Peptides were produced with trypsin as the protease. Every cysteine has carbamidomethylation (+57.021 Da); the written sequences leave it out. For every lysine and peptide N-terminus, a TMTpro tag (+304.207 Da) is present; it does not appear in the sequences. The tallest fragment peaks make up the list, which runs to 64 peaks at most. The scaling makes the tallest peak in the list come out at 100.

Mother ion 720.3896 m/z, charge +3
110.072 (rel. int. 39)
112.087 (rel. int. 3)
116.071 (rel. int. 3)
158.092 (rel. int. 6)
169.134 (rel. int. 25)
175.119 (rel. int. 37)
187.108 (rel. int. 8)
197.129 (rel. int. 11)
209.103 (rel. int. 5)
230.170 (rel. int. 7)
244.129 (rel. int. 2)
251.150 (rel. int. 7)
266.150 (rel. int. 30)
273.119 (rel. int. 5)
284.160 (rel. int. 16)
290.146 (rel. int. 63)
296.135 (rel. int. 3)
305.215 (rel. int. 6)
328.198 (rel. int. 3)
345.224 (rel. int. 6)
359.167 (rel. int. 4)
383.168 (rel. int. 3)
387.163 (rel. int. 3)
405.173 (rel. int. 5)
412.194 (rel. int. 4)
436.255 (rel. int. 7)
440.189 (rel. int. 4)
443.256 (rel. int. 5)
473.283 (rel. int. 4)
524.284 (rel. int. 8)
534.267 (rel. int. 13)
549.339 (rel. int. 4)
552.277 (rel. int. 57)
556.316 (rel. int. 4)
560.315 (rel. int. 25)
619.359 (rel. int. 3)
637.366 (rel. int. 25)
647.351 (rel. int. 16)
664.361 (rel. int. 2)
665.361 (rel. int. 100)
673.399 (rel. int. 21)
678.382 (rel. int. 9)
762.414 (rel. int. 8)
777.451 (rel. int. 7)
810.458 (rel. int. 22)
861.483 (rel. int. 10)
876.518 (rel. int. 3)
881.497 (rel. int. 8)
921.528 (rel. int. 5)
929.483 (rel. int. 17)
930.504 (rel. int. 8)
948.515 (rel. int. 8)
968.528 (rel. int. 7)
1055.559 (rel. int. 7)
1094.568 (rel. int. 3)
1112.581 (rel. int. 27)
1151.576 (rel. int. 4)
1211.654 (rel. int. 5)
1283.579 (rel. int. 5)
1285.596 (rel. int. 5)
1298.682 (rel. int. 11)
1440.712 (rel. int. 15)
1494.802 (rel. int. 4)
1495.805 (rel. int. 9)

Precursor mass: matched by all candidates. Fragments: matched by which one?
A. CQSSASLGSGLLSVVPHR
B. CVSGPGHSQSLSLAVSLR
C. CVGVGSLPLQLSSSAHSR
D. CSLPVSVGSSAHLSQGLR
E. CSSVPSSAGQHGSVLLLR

CSLPVSVGSSAHLSQGLR, choice D. A count of matched b and y ions gives 1 for A, 2 for B, 1 for C, 18 for D and 3 for E.

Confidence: very strong
Peak assignments:
- b3, 665.36
- b2, 552.28
- H immonium, 110.07
- y1, 175.12
- int. PVS-18, 266.15
- y11, 1112.58
- y5, 560.32
- a3, 637.37
- int. PV-28, 169.13
- y7, 810.46
- y6, 673.40
- b3-18, 647.35
- int. PVS, 284.16
- b2-18, 534.27
- int. PV, 197.13
- y13, 1298.68
- b5, 861.48
- b6, 948.52
- b4, 762.41
- int. VS, 187.11
- b6-18, 930.50
- a2, 524.28
- y8, 881.50
- y9, 968.53
- int. HL, 251.15
- y10, 1055.56
- y1-17, 158.09
- cleaved tag, 305.22
- y3, 345.22
- int. SQG, 273.12
- y12, 1211.65
- int. AH, 209.10
- y4, 473.28
- y15, 1494.80
- y11-18, 1094.57
- y3-17, 328.20
- int. SAH, 296.14
- R-17 immonium, 112.09
- int. SSAH, 383.17
- int. SVG, 244.13